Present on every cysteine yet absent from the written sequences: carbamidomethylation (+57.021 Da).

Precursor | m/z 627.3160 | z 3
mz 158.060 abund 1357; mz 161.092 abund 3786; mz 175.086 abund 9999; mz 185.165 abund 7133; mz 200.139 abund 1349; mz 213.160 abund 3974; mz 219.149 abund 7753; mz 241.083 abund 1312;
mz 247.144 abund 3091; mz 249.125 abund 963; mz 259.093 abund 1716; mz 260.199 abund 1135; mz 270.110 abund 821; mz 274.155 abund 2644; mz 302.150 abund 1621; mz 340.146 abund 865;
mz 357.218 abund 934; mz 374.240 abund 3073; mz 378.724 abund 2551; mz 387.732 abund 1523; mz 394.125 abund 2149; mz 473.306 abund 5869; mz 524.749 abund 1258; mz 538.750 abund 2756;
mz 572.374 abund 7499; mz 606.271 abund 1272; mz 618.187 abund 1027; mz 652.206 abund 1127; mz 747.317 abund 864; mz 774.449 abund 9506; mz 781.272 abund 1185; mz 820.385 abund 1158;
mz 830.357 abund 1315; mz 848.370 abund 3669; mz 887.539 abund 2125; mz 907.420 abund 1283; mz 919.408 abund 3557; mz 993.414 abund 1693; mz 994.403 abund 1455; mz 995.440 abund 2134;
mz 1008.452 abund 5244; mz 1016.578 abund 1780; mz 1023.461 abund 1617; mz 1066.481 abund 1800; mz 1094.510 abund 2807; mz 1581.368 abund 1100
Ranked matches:
1. VIYDDEEEIW[+15.9949]VVNLK (0.90)
Formula: C86H130N18O29; Precursor mass error: +0.6 ppm; Explained intensity: 40%; Bonds covered: 9 of 14; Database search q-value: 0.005; Taxon: Ramazzottius varieornatus; Order not fixed by the main ion series: V1-I2, Y3-D5, L14-K15
Fragment ions: 260.199 is y2; 374.240 is y3; 473.306 is y4; 572.374 is y5; 774.449 is y6; 387.732 is y6++; 887.539 is y7; 1016.578 is y8; 213.160 is b2; 606.271 is b5; 993.414 is b8; 357.218 is y3-NH3; 185.165 is a2; 394.125 is internal YDD

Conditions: Species listed for the study: Ramazzottius varieornatus and Hypsibius exemplaris. The sample: material: storage cells; treatment: starved 48 h. Protease used: trypsin. Fragmentation: HCD; instrument: Orbitrap Exploris 480.